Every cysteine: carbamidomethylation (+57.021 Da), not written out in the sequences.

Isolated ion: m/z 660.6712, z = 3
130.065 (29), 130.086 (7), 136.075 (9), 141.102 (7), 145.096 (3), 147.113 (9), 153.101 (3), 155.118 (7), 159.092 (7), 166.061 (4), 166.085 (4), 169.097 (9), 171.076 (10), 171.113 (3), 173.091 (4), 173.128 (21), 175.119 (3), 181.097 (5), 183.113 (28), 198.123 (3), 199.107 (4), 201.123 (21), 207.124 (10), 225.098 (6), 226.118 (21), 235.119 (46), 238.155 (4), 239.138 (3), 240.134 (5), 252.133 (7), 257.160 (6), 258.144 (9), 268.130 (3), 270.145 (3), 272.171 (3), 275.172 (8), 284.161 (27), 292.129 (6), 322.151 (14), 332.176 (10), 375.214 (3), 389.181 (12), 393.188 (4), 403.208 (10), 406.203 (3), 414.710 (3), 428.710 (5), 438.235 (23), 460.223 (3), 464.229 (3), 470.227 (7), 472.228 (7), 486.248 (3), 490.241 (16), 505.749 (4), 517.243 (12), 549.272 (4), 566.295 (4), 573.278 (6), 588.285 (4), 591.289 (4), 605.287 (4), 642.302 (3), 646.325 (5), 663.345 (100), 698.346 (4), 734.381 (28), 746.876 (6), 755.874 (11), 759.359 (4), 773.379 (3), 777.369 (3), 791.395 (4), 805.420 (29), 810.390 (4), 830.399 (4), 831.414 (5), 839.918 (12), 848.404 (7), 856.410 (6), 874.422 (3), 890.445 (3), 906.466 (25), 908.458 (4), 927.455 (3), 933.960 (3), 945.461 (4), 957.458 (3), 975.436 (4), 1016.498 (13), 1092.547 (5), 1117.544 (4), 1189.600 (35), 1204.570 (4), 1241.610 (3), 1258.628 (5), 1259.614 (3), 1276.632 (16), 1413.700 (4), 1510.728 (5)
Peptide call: ISTPAPHSPWTAAPQYQK
ID confidence: high, 99%
Next best: none
Elemental formula: C91H134N24O26; Theoretical neutral mass: 1978.9901 Da; Protein match: N-acetylglucosamine-6-sulfatase (Gns, Q8BFR4); Protein positions: 221-238
Marked peaks:
y(1)+	147.113
y(2)+	275.172
y(3)+	438.235
y(4)+	566.295
y(5)+	663.345
y(5)++	332.176
y(6)+	734.381
y(7)+	805.420
y(7)++	403.208
y(8)+	906.466
y(9)+	1092.547
y(10)+	1189.600
y(11)+	1276.632
y(12)+	1413.700
y(13)+	1510.728
y(13)++	755.874
y(15)++	839.918
y(16)++	890.445
y(17)++	933.960
b(2)+	201.123
b(8)+	791.395
y(1)-NH3+	130.086
y(2)-H2O+	257.160
y(2)-NH3+	258.144
y(4)-NH3+	549.272
y(5)-NH3+	646.325
y(11)-H2O+	1258.628
y(11)-NH3+	1259.614
y(12)-H2O++	698.346
y(13)-H2O++	746.876
y(15)-NH3++	831.414
b(2)-H2O+	183.113
b(3)-H2O+	284.161
a(2)+	173.128
PA-CO internal	141.102
TA-CO internal	145.096
PA internal	169.097
TP-CO internal	171.113
TA internal	173.091
TP-H2O internal	181.097
PQ-CO internal	198.123
TP internal	199.107
PH-CO internal	207.124
HS internal	225.098
PQ internal	226.118
PH internal	235.119
AAP internal	240.134
TPA-H2O internal	252.133
TPA internal	270.145
QY internal	292.129
PHS internal	322.151
PQY internal	389.181
APHS internal	393.188
PAPHS internal	490.241
PQYQ internal	517.243
PHSPW internal	605.287
immonium Y	136.075
immonium W	159.092

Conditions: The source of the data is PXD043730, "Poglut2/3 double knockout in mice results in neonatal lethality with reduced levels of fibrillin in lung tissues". Sample source (organism): Mus musculus. Conditioned serum-free medium (acetone precipitated) or decellularized ECM (urea scraped); reduced with TCEP, alkylated with iodoacetamide, trypsin digested, C18 ZipTip desalted; nanoLC C18 90 min gradient, Q Exactive Plus, positive mode, top-10 HCD DDA. Protein cleavage by trypsin. Fragmentation type: HCD.